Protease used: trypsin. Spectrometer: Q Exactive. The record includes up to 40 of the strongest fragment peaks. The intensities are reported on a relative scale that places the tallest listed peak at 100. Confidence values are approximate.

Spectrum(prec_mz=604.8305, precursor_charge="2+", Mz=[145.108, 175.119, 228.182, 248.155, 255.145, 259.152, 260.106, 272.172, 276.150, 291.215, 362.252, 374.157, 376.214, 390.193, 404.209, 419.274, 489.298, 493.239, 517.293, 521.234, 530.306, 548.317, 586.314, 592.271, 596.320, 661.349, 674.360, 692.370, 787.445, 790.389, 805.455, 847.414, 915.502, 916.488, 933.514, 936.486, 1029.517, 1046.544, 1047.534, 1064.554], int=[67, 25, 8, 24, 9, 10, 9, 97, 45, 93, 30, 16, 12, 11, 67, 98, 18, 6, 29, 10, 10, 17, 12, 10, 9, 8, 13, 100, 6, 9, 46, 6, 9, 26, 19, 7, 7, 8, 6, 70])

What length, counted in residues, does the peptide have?
A total of 9 residues.

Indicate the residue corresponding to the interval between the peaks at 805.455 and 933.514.
The spacing comes out at 128.059. That corresponds to glutamine (Q), residue mass 128.059.

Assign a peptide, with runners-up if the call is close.
(+144.10)-MQLSGEGAK(+144.10) (99%)

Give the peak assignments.
y1 = 291.22 | y2 = 362.25 | y3 = 419.27 | y4 = 548.32 | y6 = 692.37 | y7 = 805.46 | y8 = 933.51 | b1 = 276.15 | b2 = 404.21 | b3 = 517.29 | b5 = 661.35 | b6 = 790.39 | b7 = 847.41 | y4-18 = 530.31 | y6-18 = 674.36 | y7-18 = 787.45 | y8-18 = 915.50 | y8-17 = 916.49 | b4-18 = 586.31 | a1 = 248.16 | a2 = 376.21 | a3 = 489.30 | parent-17^2 = 596.32 | cleaved tag = 145.11